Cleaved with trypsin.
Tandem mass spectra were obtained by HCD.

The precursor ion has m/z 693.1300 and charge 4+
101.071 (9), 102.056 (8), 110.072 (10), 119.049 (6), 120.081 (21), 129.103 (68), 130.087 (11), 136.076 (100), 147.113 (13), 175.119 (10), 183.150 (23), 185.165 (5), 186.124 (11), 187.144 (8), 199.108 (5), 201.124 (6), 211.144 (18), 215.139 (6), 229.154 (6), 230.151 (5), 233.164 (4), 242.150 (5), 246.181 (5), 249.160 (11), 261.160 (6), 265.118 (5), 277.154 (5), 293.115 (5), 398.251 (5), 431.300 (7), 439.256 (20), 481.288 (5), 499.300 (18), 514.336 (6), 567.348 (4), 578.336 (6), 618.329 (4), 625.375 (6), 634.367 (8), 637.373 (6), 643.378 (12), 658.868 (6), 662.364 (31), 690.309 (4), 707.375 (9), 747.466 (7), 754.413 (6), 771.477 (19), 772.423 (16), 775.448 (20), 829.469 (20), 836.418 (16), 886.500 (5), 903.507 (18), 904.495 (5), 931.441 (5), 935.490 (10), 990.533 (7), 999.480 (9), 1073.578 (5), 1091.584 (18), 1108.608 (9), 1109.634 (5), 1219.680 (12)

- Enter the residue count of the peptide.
  Number of residues: 23.

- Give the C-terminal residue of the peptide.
  K = lysine.

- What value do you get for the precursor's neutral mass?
  The calculation (m/z − 1.00728) × 4 returns 2768.491 Da.

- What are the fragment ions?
  147.113: y1; 246.181: y2; 431.300: y4; 578.336: y5; 707.375: y6; 836.418: y7; 999.480: y8; 398.251: b3; 499.300: b4; 662.364: b5; 775.448: b6; 903.507: b7; 990.533: b8; 1091.584: b9; 1219.680: b10; 658.868: b11++; 829.469: b14++; 129.103: y1-H2O; 130.087: y1-NH3; 229.154: y2-NH3; 514.336: y5-CH4SO; 643.378: y6-CH4SO; 772.423: y7-CH4SO; 935.490: y8-CH4SO; 481.288: b4-H2O; 1073.578: b9-H2O; 634.367: a5; 183.150: internal PI-CO; 186.124: internal GK; 211.144: internal PI; 230.151: internal TK; 242.150: internal IQ; 249.160: internal YL-CO; 265.118: internal TY; 277.154: internal YL; 293.115: internal YE; 439.256: internal PIID; 101.071: immonium Q; 102.056: immonium E; 136.076: immonium Y

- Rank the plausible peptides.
  RIQTYLQSTKPIIDLYEEM[+15.9949]GKVK - secure

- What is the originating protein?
  UMP-CMP kinase (CMPK1, P30085), residues 151 to 173.

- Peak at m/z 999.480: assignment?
  You are looking at y8 at m/z 999.480, which corresponds to the last 8 residues (YEEMGKVK), charge 1+.